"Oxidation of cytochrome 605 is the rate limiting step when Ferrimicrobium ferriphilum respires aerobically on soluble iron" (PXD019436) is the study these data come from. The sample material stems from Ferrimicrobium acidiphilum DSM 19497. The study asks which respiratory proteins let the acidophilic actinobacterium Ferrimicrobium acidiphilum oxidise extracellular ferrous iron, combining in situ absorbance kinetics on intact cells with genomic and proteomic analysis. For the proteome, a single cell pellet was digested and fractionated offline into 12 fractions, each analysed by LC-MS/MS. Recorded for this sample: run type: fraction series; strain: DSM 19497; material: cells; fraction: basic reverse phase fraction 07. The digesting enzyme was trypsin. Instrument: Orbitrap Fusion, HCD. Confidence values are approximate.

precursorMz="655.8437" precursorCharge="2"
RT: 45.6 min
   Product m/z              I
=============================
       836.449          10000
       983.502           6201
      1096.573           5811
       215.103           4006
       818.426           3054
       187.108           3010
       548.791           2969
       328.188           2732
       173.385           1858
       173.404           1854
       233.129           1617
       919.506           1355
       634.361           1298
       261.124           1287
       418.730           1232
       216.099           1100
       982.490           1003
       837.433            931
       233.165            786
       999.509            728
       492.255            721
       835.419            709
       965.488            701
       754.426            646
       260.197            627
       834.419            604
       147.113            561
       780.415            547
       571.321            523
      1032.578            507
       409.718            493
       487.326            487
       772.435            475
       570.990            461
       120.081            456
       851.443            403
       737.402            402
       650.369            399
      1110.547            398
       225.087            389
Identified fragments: y1 +K = 147.113; y2 +L = 260.197; y4 +NL = 487.326; y5 +M(ox) = 634.361; y7 +FW(ox) = 983.502; y7^2 = 492.255; y8 +I = 1096.573; y8^2 = 548.791; b2 +DV = 215.103; b3 +I = 328.188; y6-CH4SO = 772.435; y7-CH4SO = 919.506; a2 = 187.108; imm F = 120.081
Proposed peptide: DVIFW(ox)M(ox)NLLK (0.75)